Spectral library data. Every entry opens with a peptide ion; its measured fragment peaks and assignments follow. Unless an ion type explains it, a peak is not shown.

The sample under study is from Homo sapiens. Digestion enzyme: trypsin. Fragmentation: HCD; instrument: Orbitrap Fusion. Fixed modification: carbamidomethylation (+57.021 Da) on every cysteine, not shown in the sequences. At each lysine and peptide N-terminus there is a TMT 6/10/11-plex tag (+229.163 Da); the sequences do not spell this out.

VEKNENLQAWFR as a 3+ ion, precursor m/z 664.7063
120.08 362 imm(F)
158.09 128 y1-NH3
159.09 436 imm(W)
175.12 548 y1
230.17 999 tag ion
301.24 154 a1
305.16 131 y2-NH3
322.19 80 y2
329.24 147 b1
458.28 150 b2
465.30 89 b4 2+
508.26 69 y3
529.81 186 b5 2+
579.30 106 y4
586.84 375 b6 2+
643.38 244 b7 2+
659.04 95 prec-NH3 3+
707.40 375 b8 2+
742.93 246 b9 2+
767.92 74 y10 2+
820.44 98 y6
832.44 121 y11 2+
934.49 162 y7
1063.53 57 y8
1177.57 112 y9
Match probability: 99%

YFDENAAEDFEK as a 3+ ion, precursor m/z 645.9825
120.08 779 imm(F)
136.08 80 imm(Y)
143.08 56 internal-AA
173.09 136 internal-AE-CO
201.09 147 internal-AE
217.08 34 internal-DE-CO
226.08 89 internal-EN-H2O
227.06 47 internal-DE-H2O
230.17 657 tag ion
235.11 161 internal-FD-CO
244.09 59 internal-EN
245.08 142 internal-DE
249.12 38 internal-FE-CO
263.10 39 internal-FD
277.12 43 internal-FE
316.11 50 internal-AED
365.24 48 a1
376.27 999 y1
393.23 288 b1
487.31 119 y2-H2O
505.32 862 y2
512.30 53 a2
540.30 272 b2
652.38 439 y3
655.33 886 b3
767.41 360 y4
784.37 875 b4
870.41 100 a5
878.44 97 y5-H2O
896.45 253 y5
898.41 856 b5
967.49 91 y6
969.45 235 b6
1040.48 77 b7
1169.53 36 b8
Match probability: 99%